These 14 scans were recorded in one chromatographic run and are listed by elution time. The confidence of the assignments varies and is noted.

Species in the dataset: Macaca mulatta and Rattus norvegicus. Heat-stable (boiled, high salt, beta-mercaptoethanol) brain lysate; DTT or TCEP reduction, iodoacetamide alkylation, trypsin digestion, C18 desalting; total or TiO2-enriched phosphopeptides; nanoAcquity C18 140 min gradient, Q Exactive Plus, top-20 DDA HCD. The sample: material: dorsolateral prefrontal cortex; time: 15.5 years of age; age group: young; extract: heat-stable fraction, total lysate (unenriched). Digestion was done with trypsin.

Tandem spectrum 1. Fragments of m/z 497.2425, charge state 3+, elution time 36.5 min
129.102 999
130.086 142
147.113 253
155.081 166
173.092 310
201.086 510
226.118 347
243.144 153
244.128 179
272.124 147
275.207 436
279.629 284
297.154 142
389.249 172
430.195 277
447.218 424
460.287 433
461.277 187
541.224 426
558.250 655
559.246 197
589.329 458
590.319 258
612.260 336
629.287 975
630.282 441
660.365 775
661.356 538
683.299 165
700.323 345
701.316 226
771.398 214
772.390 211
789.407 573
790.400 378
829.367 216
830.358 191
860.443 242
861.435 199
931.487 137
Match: KDDAQAAEAEANKK isolated at M+1
Assignment confidence: 85%
Other contenders: another sequence or form, 15%
Intensity explained: 74%
Annotation: {"147.113": "y1", "275.207": "y2", "389.249": "y3", "460.287": "y4", "589.329": "y5", "660.365": "y6", "789.407": "y7", "860.443": "y8", "931.487": "y9", "244.128": "b2", "430.195": "b4", "558.250": "b5", "279.629": "b5²⁺", "629.287": "b6", "700.323": "b7", "829.367": "b8", "129.102": "y1-H2O", "130.086": "y1-NH3", "771.398": "y7-H2O", "226.118": "b2-H2O", "541.224": "b5-NH3", "612.260": "b6-NH3", "683.299": "b7-NH3", "173.092": "internal AE-CO", "201.086": "internal AE", "243.144": "internal NK", "272.124": "internal AAE"}

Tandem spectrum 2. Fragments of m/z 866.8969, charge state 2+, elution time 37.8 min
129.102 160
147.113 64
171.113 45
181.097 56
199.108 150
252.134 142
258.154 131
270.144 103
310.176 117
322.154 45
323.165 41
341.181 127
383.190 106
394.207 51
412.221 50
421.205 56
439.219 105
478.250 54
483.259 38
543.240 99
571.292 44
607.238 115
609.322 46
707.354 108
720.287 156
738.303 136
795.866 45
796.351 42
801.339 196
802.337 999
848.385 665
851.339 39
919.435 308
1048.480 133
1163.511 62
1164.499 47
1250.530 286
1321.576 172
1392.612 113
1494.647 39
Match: AAPTAASDQ(deam)PDSAATTEK
Assignment confidence: 99%
Error: -0.4 ppm | Intensity explained: 39%
Annotation: {"147.113": "y1", "478.250": "y4", "707.354": "y7", "919.435": "y9", "1048.480": "y10", "1163.511": "y11", "1250.530": "y12", "1321.576": "y13", "1392.612": "y14", "795.866": "y16²⁺", "341.181": "b4", "412.221": "b5", "483.259": "b6", "129.102": "y1-H2O", "394.207": "b5-H2O", "796.351": "b9-H2O", "252.134": "internal APT-H2O", "270.144": "internal APT", "543.240": "internal PTAASD"}

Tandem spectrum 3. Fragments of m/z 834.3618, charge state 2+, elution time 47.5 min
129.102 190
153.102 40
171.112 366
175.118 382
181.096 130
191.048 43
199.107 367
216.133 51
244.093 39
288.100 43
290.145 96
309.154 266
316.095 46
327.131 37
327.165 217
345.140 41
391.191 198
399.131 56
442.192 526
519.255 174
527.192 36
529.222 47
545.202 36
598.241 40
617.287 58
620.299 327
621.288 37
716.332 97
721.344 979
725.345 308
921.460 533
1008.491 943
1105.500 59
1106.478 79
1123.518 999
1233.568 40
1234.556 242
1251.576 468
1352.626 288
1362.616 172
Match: DCPTQDSSITTQTDR
Assignment confidence: 99%
Error: -0.8 ppm | Intensity explained: 93%
Annotation: {"175.118": "y1", "290.145": "y2", "391.191": "y3", "519.255": "y4", "620.299": "y5", "721.344": "y6", "921.460": "y8", "1008.491": "y9", "1123.518": "y10", "1251.576": "y11", "1352.626": "y12", "725.345": "y13²⁺", "316.095": "b3", "545.202": "b5", "1105.500": "y10-H2O", "1233.568": "y11-H2O", "1234.556": "y11-NH3", "617.287": "y11-H2O²⁺", "716.332": "y13-H2O²⁺", "399.131": "b4-H2O", "527.192": "b5-H2O", "191.048": "a2", "288.100": "a3", "171.112": "internal PT-CO", "181.096": "internal PT-H2O", "199.107": "internal PT", "244.093": "internal QD", "309.154": "internal PTQ-H2O", "327.131": "internal TQD-H2O", "327.165": "internal PTQ", "345.140": "internal TQD", "442.192": "internal PTQD", "529.222": "internal PTQDS"}

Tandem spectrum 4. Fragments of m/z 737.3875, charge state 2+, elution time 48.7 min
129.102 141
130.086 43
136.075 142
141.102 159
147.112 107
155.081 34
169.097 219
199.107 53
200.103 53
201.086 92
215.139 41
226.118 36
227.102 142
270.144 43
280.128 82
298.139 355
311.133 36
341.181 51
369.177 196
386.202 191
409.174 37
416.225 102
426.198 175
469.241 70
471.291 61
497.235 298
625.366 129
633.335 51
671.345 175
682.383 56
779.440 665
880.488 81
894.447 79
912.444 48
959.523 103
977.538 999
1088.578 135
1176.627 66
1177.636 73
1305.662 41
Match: APQ(deam)AQPTPGPGPAGVK
Assignment confidence: 99%
Error: -1.3 ppm | Intensity explained: 83%
Annotation: {"147.112": "y1", "471.291": "y5", "625.366": "y7", "682.383": "y8", "779.440": "y9", "880.488": "y10", "977.538": "y11", "1176.627": "y13", "169.097": "b2", "298.139": "b3", "369.177": "b4", "497.235": "b5", "129.102": "y1-H2O", "130.086": "y1-NH3", "959.523": "y11-H2O", "1088.578": "y12-NH3", "280.128": "b3-H2O", "141.102": "a2", "270.144": "a3", "341.181": "a4", "469.241": "a5", "155.081": "internal PG", "199.107": "internal PT", "200.103": "internal AQ", "201.086": "internal Q(deam)A", "226.118": "internal QP", "227.102": "internal PQ(deam)", "426.198": "internal PQ(deam)AQ", "1177.636": "y13+i"}

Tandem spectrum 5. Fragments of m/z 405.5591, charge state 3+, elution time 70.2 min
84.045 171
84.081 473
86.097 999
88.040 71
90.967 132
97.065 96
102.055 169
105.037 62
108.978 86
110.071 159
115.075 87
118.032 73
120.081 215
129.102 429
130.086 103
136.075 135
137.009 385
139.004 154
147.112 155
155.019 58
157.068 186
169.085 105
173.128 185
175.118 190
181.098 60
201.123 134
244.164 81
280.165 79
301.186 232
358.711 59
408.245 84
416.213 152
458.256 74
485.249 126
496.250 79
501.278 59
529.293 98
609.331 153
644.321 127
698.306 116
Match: KVTQ(deam)LDLDGPK
Assignment confidence: 95%
Error: +0.0 ppm | Intensity explained: 47%
Annotation: {"147.112": "y1", "244.164": "y2", "301.186": "y3", "416.213": "y4", "529.293": "y5", "644.321": "y6", "458.256": "b4", "129.102": "y1-H2O", "130.086": "y1-NH3", "485.249": "y9-H2O²⁺", "84.081": "imm K-NH3", "86.097": "imm L/I", "88.040": "imm D"}

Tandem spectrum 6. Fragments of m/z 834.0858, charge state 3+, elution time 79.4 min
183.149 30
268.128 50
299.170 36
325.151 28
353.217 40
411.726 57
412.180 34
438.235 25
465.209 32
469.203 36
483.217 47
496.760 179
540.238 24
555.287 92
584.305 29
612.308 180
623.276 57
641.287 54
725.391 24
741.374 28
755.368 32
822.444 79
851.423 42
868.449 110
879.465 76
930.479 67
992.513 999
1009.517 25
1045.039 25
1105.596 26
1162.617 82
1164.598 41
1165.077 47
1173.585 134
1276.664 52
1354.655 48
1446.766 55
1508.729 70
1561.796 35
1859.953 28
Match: GPP(ox)GSAGTP(ox)GKDGLNGLP(ox)GPIGP(ox)P(ox)GPR
Assignment confidence: 35%
Other contenders: GPP(ox)GSAGTP(ox)GKDGLNGLP(ox)GPIGPP(ox)GP(ox)R, 35%; another sequence or form, 30%
Annotation for the leading candidate: {"555.287": "y5", "612.308": "y6", "725.391": "y7", "822.444": "y8", "411.726": "y8²⁺", "879.465": "y9", "992.513": "y10", "496.760": "y10²⁺", "1105.596": "y11", "1162.617": "y12", "1276.664": "y13", "1446.766": "y15", "1561.796": "y16", "1859.953": "y19", "930.479": "y19²⁺", "1009.517": "y21²⁺", "1045.039": "y22²⁺", "1173.585": "y25²⁺", "268.128": "b3", "325.151": "b4", "412.180": "b5", "483.217": "b6", "540.238": "b7", "641.287": "b8", "1508.729": "b17", "1165.077": "y25-NH3²⁺", "465.209": "b6-H2O", "623.276": "b8-H2O", "299.170": "internal P(ox)GK", "438.235": "internal P(ox)GPIG", "584.305": "internal P(ox)GKDGL"}

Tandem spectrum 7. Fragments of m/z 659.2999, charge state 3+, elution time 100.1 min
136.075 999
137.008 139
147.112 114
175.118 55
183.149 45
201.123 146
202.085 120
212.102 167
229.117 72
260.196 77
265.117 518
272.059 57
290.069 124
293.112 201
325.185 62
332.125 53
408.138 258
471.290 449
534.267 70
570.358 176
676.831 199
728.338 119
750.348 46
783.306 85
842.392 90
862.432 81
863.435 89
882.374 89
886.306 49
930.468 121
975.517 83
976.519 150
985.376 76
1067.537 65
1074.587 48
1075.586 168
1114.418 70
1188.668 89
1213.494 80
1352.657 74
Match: YEDICPSTHNMDVPNIK
Assignment confidence: 99%
Error: -1.9 ppm | Intensity explained: 69%
Annotation: {"147.112": "y1", "260.196": "y2", "471.290": "y4", "570.358": "y5", "930.468": "y8", "534.267": "y9²⁺", "1352.657": "y12", "676.831": "y12²⁺", "728.338": "y13²⁺", "842.392": "y15²⁺", "293.112": "b2", "408.138": "b3", "265.117": "a2", "201.123": "internal DI-CO", "212.102": "internal PN", "229.117": "internal DI", "325.185": "internal PNI", "332.125": "internal DIC", "136.075": "imm Y"}

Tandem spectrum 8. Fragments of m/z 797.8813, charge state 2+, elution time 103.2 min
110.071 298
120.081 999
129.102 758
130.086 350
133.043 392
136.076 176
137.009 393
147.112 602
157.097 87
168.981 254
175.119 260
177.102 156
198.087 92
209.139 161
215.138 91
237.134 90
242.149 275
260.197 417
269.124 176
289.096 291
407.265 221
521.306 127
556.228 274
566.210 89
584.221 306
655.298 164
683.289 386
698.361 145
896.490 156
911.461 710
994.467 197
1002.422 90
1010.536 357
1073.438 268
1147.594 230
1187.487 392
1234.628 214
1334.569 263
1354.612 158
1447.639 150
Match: GAC(cam)ASHVSTMANFLK isolated at M+1
Assignment confidence: 99%
Intensity explained: 77%
Annotation: {"147.112": "y1", "260.197": "y2", "407.265": "y3", "521.306": "y4", "911.461": "y8", "1010.536": "y9", "1147.594": "y10", "1234.628": "y11", "289.096": "b3", "584.221": "b6", "683.289": "b7", "1002.422": "b10", "1073.438": "b11", "1187.487": "b12", "1334.569": "b13", "1447.639": "b14", "129.102": "y1-H2O", "130.086": "y1-NH3", "566.210": "b6-H2O", "556.228": "a6", "655.298": "a7", "209.139": "internal HV-CO", "237.134": "internal HV", "110.071": "imm H", "120.081": "imm F", "133.043": "imm C(cam)"}

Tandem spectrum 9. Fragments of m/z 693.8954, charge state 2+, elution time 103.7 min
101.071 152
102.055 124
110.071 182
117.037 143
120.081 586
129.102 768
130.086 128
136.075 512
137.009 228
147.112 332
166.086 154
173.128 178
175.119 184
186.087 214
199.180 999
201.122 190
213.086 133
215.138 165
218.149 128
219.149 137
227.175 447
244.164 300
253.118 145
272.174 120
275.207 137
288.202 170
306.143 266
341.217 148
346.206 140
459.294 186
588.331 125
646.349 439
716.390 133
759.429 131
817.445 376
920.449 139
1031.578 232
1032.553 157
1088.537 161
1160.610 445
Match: IIETLTQQ(deam)LQAK
Assignment confidence: 90%
Other contenders: IIETLTQ(deam)QLQAK, 5%
Error: -0.3 ppm | Intensity explained: 49% | From protein: Prefoldin subunit 2 (PFDN2, F6V169)
Annotation for the leading candidate: {"147.112": "y1", "218.149": "y2", "346.206": "y3", "459.294": "y4", "588.331": "y5", "716.390": "y6", "817.445": "y7", "1031.578": "y9", "1160.610": "y10", "227.175": "b2", "129.102": "y1-H2O", "130.086": "y1-NH3", "201.122": "y2-NH3", "199.180": "a2", "101.071": "imm Q", "102.055": "imm E"}

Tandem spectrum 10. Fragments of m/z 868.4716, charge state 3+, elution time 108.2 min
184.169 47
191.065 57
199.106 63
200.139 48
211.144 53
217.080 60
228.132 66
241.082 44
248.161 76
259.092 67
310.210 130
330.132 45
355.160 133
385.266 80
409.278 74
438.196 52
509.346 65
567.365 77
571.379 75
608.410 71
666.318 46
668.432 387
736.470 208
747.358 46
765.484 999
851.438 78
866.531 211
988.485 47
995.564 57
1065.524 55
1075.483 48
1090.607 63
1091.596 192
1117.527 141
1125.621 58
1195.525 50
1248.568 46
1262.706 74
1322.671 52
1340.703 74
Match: KAPLVVQPEQTASEEETPPPLLTK isolated at M+1
Assignment confidence: 99%
Intensity explained: 69% | From protein: Apoptotic chromatin condensation inducer in the nucleus (ACIN1, A0A1D5QZ94)
Annotation: {"248.161": "y2", "571.379": "y5", "668.432": "y6", "765.484": "y7", "866.531": "y8", "200.139": "b2", "509.346": "b5", "608.410": "b6", "736.470": "b7", "1262.706": "b12", "1322.671": "y12-H2O", "199.106": "internal TP", "211.144": "internal PL", "217.080": "internal SE", "228.132": "internal VQ", "241.082": "internal EE-H2O", "259.092": "internal EE", "310.210": "internal PLV", "355.160": "internal QPE", "409.278": "internal PLVV"}

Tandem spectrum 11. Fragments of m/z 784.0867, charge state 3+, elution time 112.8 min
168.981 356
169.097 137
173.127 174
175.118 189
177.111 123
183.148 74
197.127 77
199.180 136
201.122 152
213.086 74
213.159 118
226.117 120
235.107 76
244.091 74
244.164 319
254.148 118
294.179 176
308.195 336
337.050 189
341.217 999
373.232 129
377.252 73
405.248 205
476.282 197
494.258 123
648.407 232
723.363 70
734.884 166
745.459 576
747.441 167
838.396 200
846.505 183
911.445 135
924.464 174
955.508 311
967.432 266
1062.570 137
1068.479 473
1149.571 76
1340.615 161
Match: ASLPAPPLPGANNSSETPPPLPPK isolated at M+1
Assignment confidence: 90%
Intensity explained: 50% | From protein: WAS/WASL interacting protein family member 3 (WIPF3, A0A1D5RB54)
Annotation: {"244.164": "y2", "341.217": "y3", "648.407": "y6", "745.459": "y7", "373.232": "y7²⁺", "846.505": "y8", "1062.570": "y10", "955.508": "y19²⁺", "747.441": "b8", "254.148": "b3-H2O", "226.117": "internal PGA", "308.195": "internal PPL", "405.248": "internal PPLP", "476.282": "internal PAPPL"}

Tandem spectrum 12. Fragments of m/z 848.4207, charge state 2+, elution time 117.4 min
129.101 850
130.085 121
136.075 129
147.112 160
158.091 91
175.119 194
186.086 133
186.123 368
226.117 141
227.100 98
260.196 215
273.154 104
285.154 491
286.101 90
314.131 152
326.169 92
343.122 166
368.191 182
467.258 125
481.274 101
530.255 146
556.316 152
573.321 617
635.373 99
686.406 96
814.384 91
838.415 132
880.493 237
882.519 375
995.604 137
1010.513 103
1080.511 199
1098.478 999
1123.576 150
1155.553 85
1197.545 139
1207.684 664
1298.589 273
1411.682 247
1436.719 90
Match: NAVITVPAYFNDSQ(deam)R
Assignment confidence: 55%
Other contenders: NAVITVPAYFN(deam)DSQR, 30%; another sequence or form, 15%
Annotation for the leading candidate: {"175.119": "y1", "1098.478": "y9", "1197.545": "y10", "1298.589": "y11", "1411.682": "y12", "186.086": "b2", "285.154": "b3", "481.274": "b5-H2O", "158.091": "a2", "136.075": "imm Y"}

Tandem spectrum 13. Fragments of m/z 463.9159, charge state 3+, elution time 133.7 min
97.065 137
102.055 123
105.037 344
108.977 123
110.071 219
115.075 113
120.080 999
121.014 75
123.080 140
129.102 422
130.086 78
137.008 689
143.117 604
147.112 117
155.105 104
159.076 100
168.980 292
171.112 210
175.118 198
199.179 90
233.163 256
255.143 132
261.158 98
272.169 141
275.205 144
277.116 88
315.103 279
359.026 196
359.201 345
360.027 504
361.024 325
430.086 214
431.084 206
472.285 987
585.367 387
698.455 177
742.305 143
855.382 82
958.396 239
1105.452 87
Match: ASGQ(deam)AFELILSPR
Assignment confidence: 90%
Error: -3.0 ppm | Intensity explained: 35%
Annotation: {"175.118": "y1", "272.169": "y2", "359.201": "y3", "472.285": "y4", "585.367": "y5", "698.455": "y6", "159.076": "b2", "255.143": "y2-NH3", "102.055": "imm E", "120.080": "imm F"}

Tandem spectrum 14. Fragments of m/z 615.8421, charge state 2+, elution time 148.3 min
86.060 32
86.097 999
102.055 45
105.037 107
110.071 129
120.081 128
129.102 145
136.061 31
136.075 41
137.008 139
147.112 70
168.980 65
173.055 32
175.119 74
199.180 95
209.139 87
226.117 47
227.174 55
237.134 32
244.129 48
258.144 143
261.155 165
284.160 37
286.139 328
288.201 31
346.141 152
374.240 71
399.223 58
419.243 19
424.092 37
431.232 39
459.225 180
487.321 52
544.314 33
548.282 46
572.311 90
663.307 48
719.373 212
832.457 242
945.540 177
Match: DGIILCELINK
Assignment confidence: 99%
Error: +0.6 ppm | Intensity explained: 72%
Annotation: {"147.112": "y1", "261.155": "y2", "374.240": "y3", "487.321": "y4", "719.373": "y6", "832.457": "y7", "945.540": "y8", "173.055": "b2", "286.139": "b3", "399.223": "b4", "129.102": "y1-H2O", "244.129": "y2-NH3", "258.144": "a3", "199.180": "internal II-CO", "227.174": "internal II", "346.141": "internal LCE", "459.225": "internal ILCE", "86.097": "imm L/I", "102.055": "imm E"}